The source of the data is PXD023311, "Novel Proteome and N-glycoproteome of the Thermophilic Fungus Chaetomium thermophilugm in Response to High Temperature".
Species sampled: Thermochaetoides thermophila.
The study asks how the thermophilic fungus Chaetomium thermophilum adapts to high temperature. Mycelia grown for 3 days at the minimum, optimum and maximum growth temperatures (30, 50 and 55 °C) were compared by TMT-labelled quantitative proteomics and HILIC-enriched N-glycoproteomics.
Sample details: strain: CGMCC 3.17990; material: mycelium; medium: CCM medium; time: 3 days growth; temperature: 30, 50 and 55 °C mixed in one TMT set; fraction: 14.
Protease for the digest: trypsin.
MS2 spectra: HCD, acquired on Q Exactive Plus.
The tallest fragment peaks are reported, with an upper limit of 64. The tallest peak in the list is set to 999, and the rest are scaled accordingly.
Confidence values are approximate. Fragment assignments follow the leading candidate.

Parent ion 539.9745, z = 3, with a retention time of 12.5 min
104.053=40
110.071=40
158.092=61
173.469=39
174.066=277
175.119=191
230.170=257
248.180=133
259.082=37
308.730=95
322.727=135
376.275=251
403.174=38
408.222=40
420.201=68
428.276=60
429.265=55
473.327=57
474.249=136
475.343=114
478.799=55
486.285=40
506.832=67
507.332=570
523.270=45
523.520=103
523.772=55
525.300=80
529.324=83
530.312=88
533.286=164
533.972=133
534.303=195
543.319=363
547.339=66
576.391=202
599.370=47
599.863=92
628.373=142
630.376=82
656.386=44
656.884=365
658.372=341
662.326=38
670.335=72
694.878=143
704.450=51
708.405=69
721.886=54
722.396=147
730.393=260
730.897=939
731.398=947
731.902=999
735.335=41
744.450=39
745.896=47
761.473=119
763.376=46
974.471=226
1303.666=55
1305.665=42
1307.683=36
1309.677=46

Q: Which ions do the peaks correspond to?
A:
175.119,y1
420.201,y4
533.286,y5
662.326,y6
763.376,y7
974.471,y9
322.727,b2²⁺
428.276,b4²⁺
478.799,b5²⁺
543.319,b6²⁺
599.863,b7²⁺
628.373,b8²⁺
656.884,b9²⁺
158.092,y1-NH3
403.174,y4-NH3
533.972,precursor-H2O³⁺
534.303,precursor-NH3³⁺
104.053,M immonium
230.170,whole tag

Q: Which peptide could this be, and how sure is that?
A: [+229.1629]-GK[+229.1629]PNTELGGMR
Confidence: firm, 99%

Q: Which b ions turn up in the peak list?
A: b2, b4, b5, b6, b7, b8 and b9.

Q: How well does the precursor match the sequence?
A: With a calculated m/z of 539.9764, the error comes to -3.5 ppm.

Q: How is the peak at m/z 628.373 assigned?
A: The m/z 628.373 peak is b8²⁺, meaning the first 8 residues (GKPNTELG), charge 2+.